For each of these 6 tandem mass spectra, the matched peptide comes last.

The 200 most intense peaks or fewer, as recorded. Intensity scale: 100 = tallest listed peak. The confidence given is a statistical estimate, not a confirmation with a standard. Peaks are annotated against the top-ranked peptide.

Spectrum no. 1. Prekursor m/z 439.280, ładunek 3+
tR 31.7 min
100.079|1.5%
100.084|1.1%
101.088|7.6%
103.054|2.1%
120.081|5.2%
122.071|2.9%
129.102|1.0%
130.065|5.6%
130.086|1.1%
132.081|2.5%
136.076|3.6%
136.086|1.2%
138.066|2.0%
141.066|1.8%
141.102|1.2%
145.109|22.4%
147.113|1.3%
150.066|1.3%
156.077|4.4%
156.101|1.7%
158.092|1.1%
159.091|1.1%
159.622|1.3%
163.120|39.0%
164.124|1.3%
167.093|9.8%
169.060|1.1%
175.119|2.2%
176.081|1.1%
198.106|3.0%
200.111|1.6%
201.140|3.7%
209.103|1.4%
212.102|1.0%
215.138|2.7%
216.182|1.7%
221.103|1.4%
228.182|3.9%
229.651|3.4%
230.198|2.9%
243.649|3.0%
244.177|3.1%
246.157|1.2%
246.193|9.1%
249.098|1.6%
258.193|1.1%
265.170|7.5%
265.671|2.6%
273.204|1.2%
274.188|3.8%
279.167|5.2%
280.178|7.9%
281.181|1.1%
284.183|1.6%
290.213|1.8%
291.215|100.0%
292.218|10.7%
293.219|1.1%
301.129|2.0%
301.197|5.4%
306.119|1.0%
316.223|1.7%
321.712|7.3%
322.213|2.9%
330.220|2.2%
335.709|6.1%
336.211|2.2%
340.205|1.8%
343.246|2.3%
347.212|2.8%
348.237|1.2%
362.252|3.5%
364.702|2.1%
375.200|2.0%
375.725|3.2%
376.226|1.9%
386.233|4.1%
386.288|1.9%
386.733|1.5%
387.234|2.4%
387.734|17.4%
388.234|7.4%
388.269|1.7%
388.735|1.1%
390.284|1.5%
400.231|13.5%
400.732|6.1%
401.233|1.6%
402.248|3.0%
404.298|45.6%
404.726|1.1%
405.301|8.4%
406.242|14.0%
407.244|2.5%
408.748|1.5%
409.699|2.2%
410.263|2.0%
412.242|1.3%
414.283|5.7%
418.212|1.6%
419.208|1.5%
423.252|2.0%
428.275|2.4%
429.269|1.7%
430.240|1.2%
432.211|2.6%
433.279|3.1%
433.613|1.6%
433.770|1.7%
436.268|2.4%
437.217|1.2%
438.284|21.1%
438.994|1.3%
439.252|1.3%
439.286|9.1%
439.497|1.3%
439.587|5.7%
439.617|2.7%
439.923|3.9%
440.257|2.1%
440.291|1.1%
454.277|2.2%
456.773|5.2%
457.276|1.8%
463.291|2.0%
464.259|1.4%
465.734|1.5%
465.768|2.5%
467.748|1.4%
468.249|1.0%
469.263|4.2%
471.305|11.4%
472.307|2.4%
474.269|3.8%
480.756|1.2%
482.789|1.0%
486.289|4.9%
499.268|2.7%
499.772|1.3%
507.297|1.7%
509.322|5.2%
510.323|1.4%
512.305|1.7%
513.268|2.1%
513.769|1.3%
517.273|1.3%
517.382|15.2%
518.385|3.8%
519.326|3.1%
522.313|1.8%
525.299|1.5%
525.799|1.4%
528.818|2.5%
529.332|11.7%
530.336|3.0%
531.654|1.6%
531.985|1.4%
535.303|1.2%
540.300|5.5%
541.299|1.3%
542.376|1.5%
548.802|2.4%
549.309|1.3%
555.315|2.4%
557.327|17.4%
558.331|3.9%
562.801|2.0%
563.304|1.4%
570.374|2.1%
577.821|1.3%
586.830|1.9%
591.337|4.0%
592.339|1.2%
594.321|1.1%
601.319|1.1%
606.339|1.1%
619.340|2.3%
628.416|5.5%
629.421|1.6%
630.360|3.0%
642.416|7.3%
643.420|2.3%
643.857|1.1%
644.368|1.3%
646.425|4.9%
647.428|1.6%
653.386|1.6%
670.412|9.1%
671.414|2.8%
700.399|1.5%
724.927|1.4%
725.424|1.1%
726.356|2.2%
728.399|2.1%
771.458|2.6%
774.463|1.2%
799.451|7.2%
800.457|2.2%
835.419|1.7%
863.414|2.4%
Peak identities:
y1 +K[iTRAQ4plex]: 291.215
y2 +I: 404.298
y3 +L: 517.382
y4 +E: 646.425
b2 +[iTRAQ4plex]-RQ: 429.269
b2(2+): 215.138
b3 +G: 486.289
b3(2+): 243.649
b4 +A: 557.327
b4(2+): 279.167
b5 +L: 670.412
b5(2+): 335.709
b6 +E: 799.451
b6(2+): 400.231
b7(2+) +L: 456.773
y1-H2O: 273.204
y1-NH3: 274.188
y2-H2O: 386.288
y4-H2O: 628.416
b2-NH3: 412.242
b3-NH3: 469.263
b4-NH3: 540.300
b5-NH3: 653.386
a4: 529.332
a5: 642.416
a6: 771.458
precursor-H2O(3+): 433.279
tag ion: 145.109
y1 13C: 292.218
y1 13C2: 293.219
b5(2+) 13C: 336.211
b6(2+) 13C: 400.732
b6(2+) 13C2: 401.233
y2 13C: 405.301
precursor-H2O(3+) 13C: 433.613
b7(2+) 13C: 457.276
y3 13C: 518.385
a4 13C: 530.336
b4-NH3 13C: 541.299
b4 13C: 558.331
y4-H2O 13C: 629.421
a5 13C: 643.420
y4 13C: 647.428
b5 13C: 671.414
b6 13C: 800.457
Peptide candidates: {"[iTRAQ4plex]-RQGALELIK[iTRAQ4plex]": "very strong"}
Species: Homo sapiens

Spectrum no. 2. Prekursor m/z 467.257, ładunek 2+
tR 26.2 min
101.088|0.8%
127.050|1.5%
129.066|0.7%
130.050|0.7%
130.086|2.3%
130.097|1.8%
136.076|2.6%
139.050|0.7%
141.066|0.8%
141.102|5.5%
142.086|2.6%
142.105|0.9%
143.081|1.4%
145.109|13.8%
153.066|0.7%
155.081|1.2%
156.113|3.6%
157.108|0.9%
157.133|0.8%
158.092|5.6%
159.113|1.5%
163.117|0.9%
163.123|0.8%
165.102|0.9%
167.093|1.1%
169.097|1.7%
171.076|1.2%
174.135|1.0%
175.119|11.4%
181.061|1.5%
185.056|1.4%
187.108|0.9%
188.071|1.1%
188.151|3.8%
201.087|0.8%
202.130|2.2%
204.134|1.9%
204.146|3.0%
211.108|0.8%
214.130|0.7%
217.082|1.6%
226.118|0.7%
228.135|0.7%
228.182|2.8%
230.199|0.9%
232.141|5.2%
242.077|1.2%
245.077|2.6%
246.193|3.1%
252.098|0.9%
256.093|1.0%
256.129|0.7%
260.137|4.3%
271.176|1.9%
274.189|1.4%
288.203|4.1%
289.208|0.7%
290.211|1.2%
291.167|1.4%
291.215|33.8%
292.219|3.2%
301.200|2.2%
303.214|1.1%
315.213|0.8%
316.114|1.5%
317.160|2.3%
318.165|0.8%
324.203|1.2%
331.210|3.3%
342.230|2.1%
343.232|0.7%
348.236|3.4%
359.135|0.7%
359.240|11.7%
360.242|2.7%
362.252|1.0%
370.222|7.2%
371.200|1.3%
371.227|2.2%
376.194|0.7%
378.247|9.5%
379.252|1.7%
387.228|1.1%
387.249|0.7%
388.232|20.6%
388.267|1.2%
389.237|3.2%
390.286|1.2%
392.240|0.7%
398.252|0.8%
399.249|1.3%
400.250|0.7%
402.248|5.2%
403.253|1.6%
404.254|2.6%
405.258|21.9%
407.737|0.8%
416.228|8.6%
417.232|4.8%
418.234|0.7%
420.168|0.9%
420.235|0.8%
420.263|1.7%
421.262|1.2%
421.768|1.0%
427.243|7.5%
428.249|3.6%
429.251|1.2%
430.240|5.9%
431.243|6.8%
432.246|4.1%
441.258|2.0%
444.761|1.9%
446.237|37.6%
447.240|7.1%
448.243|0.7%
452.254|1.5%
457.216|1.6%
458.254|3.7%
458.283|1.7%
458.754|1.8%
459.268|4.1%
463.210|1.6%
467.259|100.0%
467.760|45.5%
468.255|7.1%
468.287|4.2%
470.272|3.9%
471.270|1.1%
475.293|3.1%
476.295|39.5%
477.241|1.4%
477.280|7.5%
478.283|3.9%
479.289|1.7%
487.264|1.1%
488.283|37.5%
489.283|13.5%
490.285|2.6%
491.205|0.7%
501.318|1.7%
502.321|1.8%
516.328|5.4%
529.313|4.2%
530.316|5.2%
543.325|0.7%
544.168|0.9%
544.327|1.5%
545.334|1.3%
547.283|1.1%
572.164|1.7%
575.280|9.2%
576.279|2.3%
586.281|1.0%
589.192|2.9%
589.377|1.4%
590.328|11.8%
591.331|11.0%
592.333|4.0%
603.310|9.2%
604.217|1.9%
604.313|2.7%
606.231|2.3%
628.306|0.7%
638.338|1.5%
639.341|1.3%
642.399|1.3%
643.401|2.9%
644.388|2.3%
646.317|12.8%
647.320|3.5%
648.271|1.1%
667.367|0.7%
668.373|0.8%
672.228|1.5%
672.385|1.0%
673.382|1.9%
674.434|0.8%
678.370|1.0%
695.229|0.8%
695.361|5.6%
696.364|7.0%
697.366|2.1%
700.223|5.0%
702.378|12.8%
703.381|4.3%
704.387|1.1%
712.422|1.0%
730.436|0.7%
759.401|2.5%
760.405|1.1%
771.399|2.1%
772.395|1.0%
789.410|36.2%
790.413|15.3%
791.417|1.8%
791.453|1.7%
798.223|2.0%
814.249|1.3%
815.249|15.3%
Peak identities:
y1 +R: 175.119
y2 +L: 288.203
y3 +A: 359.240
y4 +E: 488.283
y5 +D: 603.310
y6 +V: 702.378
b1 +[iTRAQ4plex]-S: 232.141
b2 +V: 331.210
b3 +D: 446.237
b4 +E: 575.280
b5 +A: 646.317
b6 +L: 759.401
y1-H2O: 157.108
y1-NH3: 158.092
y2-NH3: 271.176
y4-H2O: 470.272
y5-NH3: 586.281
b5-H2O: 628.306
a1: 204.146
a2: 303.214
a4: 547.283
precursor-H2O(2+): 458.254
precursor(2+): 467.259
internal DEA: 316.114
tag ion: 145.109
y2 13C: 289.208
y3 13C: 360.242
b3 13C: 447.240
b3 13C2: 448.243
precursor-H2O(2+) 13C: 458.754
precursor(2+) 13C: 467.760
y4 13C: 489.283
y4 13C2: 490.285
b4 13C: 576.279
y5 13C: 604.313
b5 13C: 647.320
y6 13C: 703.381
y6 13C2: 704.387
b6 13C: 760.405
Peptide candidates: {"[iTRAQ4plex]-SVDEALR": "very strong"}

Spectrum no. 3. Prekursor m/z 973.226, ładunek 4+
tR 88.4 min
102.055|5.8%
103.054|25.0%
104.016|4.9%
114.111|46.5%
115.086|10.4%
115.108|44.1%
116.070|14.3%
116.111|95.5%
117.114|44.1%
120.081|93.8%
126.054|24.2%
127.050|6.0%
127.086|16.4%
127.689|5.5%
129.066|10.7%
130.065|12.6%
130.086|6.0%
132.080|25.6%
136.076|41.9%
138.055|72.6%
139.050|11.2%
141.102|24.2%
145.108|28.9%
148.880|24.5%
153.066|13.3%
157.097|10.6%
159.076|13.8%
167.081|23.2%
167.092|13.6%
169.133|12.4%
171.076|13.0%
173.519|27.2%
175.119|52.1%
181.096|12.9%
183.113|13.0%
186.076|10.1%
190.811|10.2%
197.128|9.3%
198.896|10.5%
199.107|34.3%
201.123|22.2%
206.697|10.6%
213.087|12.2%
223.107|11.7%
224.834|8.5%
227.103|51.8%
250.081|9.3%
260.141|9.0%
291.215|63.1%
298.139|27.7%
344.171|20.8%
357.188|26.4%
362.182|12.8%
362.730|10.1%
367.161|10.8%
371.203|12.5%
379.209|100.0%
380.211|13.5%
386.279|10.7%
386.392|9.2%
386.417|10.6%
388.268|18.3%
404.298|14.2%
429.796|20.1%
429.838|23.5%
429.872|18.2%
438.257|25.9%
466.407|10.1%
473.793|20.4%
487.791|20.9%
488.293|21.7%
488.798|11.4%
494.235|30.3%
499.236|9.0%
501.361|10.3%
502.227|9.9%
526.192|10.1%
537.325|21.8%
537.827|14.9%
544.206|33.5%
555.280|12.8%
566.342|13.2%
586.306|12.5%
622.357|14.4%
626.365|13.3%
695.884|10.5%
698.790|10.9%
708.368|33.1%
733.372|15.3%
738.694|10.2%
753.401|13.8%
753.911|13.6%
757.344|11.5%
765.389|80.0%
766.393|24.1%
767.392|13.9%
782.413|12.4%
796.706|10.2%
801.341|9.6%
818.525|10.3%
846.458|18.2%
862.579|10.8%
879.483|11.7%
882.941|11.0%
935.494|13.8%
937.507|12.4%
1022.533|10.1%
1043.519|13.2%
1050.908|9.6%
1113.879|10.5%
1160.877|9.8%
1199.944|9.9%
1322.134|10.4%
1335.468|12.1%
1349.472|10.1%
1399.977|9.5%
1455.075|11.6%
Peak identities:
y1 +R: 175.119
y3 +GF: 379.209
y4 +D: 494.235
y6 +TL: 708.368
y7 +G: 765.389
y9 +GI: 935.494
y10 +S: 1022.533
b5(2+): 438.257
b6(2+) +V: 487.791
b7(2+) +V: 537.325
b10(2+) +TSE: 695.884
b11(2+) +D: 753.401
b14(2+) +GSD: 882.941
y3-NH3: 362.182
b9-H2O(2+): 622.357
internal PEA: 298.139
immonium E: 102.055
immonium F: 120.081
tag ion: 145.108
tag reporter: 114.111
tag reporter: 115.108
tag reporter: 116.111
tag reporter: 117.114
y3 13C: 380.211
b6(2+) 13C: 488.293
b6(2+) 13C2: 488.798
b7(2+) 13C: 537.827
y7 13C: 766.393
y7 13C2: 767.392
Peptide candidates: {"[iTRAQ4plex]-EVTK[iTRAQ4plex]EVVTSEDGSDC[Carbamidomethyl]PEAM[Oxidation]DLGTLSGIGTLDGFR": "strong"}
Species: Homo sapiens

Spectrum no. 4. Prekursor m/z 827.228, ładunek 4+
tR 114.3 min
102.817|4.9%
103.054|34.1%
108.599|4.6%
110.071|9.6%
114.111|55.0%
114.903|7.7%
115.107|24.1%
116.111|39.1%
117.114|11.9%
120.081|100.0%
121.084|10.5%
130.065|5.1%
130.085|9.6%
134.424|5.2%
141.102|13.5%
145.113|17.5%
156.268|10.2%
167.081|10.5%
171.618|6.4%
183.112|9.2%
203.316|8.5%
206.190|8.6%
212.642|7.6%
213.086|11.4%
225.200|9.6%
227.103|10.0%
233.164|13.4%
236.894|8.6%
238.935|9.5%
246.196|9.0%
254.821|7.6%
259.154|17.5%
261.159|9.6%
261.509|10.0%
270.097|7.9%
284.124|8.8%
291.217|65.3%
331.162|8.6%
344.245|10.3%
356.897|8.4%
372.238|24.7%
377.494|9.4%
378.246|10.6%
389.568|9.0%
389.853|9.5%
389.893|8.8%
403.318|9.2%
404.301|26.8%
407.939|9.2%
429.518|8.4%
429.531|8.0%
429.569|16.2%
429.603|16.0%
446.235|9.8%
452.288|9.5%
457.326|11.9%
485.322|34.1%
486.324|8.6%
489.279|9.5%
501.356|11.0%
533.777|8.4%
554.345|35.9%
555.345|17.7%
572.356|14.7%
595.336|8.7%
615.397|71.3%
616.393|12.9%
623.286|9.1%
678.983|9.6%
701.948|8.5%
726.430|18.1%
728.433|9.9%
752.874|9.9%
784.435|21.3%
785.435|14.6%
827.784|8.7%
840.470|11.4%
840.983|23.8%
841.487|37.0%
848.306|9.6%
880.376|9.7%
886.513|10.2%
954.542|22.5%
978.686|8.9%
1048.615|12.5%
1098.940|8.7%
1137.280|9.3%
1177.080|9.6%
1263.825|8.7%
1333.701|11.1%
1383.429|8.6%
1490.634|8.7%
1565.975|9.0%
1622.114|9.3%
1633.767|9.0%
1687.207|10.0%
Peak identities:
y1 +K[iTRAQ4plex]: 291.217
y2 +I: 404.301
y4 +PN: 615.397
y6 +PE: 841.487
y12(2+): 840.983
b1 +[iTRAQ4plex]-N: 259.154
b2 +L: 372.238
b3 +I: 485.322
b4 +S: 572.356
b6 +PD: 784.435
b8 +LG: 954.542
y5-H2O: 726.430
b4-H2O: 554.345
a2: 344.245
a3: 457.326
internal PD: 213.086
internal PE: 227.103
internal FL-CO: 233.164
internal FL: 261.159
internal PENLK[iTRAQ4plex]N: 840.470
immonium F: 120.081
tag reporter: 114.111
tag reporter: 115.107
tag reporter: 116.111
tag reporter: 117.114
immonium F 13C: 121.084
b3 13C: 486.324
b4-H2O 13C: 555.345
b6 13C: 785.435
Peptide candidates: {"[iTRAQ4plex]-NLISPDLGVVFLNVPENLK[iTRAQ4plex]NPEPNIK[iTRAQ4plex]": "strong"}
Species: Homo sapiens

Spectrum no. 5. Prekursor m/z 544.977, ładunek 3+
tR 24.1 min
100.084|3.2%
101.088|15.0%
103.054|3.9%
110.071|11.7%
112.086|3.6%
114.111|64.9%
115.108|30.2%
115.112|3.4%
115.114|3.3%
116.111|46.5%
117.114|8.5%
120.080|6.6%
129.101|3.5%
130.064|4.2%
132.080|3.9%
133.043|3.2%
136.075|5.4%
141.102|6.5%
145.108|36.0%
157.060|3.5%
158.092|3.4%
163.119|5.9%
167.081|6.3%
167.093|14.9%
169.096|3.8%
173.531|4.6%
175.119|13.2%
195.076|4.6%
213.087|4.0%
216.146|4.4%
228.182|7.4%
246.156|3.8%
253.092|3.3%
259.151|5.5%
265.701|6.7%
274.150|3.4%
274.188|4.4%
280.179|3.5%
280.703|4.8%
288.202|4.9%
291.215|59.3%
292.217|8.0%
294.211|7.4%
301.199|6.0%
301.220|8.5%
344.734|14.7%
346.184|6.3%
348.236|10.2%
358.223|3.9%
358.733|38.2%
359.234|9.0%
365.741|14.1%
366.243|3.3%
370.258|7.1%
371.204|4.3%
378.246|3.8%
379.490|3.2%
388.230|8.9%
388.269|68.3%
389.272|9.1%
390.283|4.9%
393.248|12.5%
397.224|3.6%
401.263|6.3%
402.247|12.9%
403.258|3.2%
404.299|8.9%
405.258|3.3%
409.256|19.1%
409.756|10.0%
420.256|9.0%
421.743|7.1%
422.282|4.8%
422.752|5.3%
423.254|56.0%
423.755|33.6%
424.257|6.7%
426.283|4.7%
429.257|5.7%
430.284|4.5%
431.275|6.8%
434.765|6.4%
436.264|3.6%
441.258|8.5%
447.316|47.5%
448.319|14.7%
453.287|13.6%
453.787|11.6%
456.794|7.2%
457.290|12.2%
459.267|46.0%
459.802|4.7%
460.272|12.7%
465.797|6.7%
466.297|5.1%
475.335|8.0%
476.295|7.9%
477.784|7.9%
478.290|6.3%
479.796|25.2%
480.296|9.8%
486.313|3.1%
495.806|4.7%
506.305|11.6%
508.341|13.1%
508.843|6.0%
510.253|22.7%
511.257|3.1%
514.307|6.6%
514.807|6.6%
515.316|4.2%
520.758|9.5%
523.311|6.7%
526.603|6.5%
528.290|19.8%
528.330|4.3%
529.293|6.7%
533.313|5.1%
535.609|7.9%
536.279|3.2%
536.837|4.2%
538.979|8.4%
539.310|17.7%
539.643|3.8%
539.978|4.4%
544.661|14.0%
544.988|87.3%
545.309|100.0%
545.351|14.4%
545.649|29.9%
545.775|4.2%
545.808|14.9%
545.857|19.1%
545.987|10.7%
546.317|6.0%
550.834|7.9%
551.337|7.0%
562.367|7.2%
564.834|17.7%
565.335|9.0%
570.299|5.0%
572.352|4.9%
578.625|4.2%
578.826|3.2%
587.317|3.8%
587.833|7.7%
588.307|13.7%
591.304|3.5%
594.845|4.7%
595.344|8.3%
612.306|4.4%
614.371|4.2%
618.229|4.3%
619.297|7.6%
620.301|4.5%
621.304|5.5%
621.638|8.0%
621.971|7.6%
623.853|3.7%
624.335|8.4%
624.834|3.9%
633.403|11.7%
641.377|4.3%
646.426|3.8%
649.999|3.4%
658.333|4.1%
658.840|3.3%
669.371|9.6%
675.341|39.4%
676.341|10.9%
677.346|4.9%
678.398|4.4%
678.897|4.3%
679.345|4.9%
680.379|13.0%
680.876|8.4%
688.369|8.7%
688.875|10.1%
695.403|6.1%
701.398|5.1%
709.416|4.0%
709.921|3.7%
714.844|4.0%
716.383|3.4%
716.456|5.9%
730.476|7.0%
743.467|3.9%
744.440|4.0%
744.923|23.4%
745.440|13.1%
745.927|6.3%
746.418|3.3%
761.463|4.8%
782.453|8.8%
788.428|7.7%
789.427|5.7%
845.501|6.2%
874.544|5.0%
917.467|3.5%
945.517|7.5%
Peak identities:
y1 +R: 175.119
y2 +V: 274.188
y3 +N: 388.230
y4 +A: 459.267
y5 +E: 588.307
y6 +S: 675.341
y7 +L: 788.428
y8 +E: 917.467
y11(2+) +K[iTRAQ4plex]GE: 688.369
b2(2+) +[iTRAQ4plex]-IK[iTRAQ4plex]: 265.701
b3(2+) +G: 294.211
b4 +E: 716.456
b4(2+): 358.733
b5 +E: 845.501
b5(2+): 423.254
b6(2+) +L: 479.796
b7(2+) +S: 523.311
b8(2+) +E: 587.833
b10(2+) +AN: 680.379
y1-NH3: 158.092
y3-NH3: 371.204
y4-H2O: 441.258
y5-H2O: 570.299
b7-H2O(2+): 514.307
b8-H2O(2+): 578.826
precursor-H2O(3+): 538.979
precursor-NH3(3+): 539.310
immonium R-NH3: 112.086
tag ion: 145.108
tag reporter: 114.111
tag reporter: 115.108
tag reporter: 115.112
tag reporter: 115.114
tag reporter: 116.111
tag reporter: 117.114
b4(2+) 13C: 359.234
b5(2+) 13C: 423.755
b5(2+) 13C2: 424.257
y4 13C: 460.272
b6(2+) 13C: 480.296
b7-H2O(2+) 13C: 514.807
precursor-NH3(3+) 13C: 539.643
precursor-NH3(3+) 13C2: 539.978
y6 13C: 676.341
y6 13C2: 677.346
b10(2+) 13C: 680.876
y11(2+) 13C: 688.875
y7 13C: 789.427
Peptide candidates: {"[iTRAQ4plex]-IK[iTRAQ4plex]GEELSEANVR": "very strong"}
Species: Homo sapiens

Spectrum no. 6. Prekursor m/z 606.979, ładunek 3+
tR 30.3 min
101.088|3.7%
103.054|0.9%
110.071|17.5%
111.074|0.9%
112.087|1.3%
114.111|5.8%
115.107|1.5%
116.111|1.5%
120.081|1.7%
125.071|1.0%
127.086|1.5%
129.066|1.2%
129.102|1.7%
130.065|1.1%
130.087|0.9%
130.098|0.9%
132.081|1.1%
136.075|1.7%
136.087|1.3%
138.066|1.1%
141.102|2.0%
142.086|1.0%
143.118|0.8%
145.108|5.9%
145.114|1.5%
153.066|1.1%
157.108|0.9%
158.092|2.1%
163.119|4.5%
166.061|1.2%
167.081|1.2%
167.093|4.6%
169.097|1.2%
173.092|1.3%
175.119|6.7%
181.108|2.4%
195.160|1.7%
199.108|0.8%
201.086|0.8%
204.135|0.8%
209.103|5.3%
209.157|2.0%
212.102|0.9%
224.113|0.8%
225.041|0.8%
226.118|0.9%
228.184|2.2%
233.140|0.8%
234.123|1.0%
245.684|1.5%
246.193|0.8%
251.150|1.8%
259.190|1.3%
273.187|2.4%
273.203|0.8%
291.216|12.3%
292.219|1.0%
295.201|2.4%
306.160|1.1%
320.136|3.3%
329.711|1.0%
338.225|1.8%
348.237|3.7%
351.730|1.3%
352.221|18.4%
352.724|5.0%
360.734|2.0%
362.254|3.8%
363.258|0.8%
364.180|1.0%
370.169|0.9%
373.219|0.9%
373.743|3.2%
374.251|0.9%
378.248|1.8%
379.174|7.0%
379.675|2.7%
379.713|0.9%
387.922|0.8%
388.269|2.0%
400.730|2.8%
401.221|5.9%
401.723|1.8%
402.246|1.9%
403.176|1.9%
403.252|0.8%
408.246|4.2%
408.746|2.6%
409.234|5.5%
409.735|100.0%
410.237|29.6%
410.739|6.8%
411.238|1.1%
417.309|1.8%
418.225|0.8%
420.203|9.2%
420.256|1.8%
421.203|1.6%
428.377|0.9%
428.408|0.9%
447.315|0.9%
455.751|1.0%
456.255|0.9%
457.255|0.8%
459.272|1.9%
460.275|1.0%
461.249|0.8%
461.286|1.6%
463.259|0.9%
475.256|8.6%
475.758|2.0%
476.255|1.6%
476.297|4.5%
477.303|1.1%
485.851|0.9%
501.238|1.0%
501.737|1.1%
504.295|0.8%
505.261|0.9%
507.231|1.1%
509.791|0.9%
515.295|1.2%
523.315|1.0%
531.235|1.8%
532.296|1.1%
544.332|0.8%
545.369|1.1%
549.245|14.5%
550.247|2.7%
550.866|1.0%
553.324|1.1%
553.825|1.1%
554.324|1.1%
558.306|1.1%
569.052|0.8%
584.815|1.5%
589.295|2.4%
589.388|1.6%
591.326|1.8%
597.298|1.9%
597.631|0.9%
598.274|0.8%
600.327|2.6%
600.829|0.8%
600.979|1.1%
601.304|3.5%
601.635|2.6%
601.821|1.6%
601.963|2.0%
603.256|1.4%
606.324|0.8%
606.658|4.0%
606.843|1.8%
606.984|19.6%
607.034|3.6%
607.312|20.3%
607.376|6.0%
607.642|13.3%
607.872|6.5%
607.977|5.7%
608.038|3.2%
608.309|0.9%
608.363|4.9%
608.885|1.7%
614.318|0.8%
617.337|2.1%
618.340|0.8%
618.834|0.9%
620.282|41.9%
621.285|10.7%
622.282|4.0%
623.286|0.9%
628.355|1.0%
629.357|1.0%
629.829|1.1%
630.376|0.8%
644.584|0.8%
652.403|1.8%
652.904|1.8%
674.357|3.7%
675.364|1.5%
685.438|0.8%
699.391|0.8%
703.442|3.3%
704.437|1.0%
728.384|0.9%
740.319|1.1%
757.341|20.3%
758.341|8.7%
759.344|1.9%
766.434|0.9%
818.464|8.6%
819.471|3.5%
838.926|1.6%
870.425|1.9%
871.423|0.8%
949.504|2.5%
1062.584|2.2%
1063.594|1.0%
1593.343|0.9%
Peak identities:
y1 +R: 175.119
y2 +M: 306.160
y3 +N: 420.203
y4 +E: 549.245
y5 +A: 620.282
y6 +H: 757.341
y6(2+): 379.174
y7 +I: 870.425
y8(2+) +M: 501.238
b1 +[iTRAQ4plex]-K[iTRAQ4plex]: 417.309
b1(2+): 209.157
b3 +TA: 589.388
b3(2+): 295.201
b4 +N: 703.442
b4(2+): 352.221
b5 +D: 818.464
b5(2+): 409.735
b6 +M: 949.504
b6(2+): 475.256
b7 +I: 1062.584
b8(2+) +H: 600.327
y1-H2O: 157.108
y1-NH3: 158.092
y3-NH3: 403.176
y4-H2O: 531.235
y5-NH3: 603.256
y6-NH3: 740.319
y6-H2O(2+): 370.169
b5-H2O(2+): 400.730
b5-NH3(2+): 401.221
b8-H2O(2+): 591.326
precursor-H2O(3+): 600.979
precursor-NH3(3+): 601.304
internal TA: 173.092
internal HA-CO: 181.108
internal AE: 201.086
internal HA: 209.103
internal IH: 251.150
immonium H: 110.071
immonium R-NH3: 112.087
tag ion: 145.108
tag reporter: 114.111
tag reporter: 115.107
tag reporter: 116.111
immonium H 13C: 111.074
b4(2+) 13C: 352.724
y6(2+) 13C: 379.675
b5-NH3(2+) 13C: 401.723
b5(2+) 13C: 410.237
b5(2+) 13C2: 410.739
b5(2+) 13C3: 411.238
y3 13C: 421.203
b6(2+) 13C: 475.758
b6(2+) 13C2: 476.255
y8(2+) 13C: 501.737
y4 13C: 550.247
b8(2+) 13C: 600.829
precursor-NH3(3+) 13C: 601.635
y5 13C: 621.285
y6 13C: 758.341
y6 13C2: 759.344
b5 13C: 819.471
y7 13C: 871.423
b7 13C: 1063.594
Peptide candidates: {"[iTRAQ4plex]-K[iTRAQ4plex]TANDMIHAENMR": "very strong"}
Species: Homo sapiens

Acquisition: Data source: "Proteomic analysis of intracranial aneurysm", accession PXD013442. The sample analysed here came from Homo sapiens. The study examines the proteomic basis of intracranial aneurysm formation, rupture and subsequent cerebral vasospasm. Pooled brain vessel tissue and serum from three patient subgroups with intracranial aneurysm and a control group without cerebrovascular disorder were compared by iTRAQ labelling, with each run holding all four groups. Experimental condition: material: brain vessel tissue; groups in itraq mix: control and three intracranial aneurysm subgroups (pooled). The enzyme used for digestion was trypsin. Instrument: LTQ Orbitrap, HCD.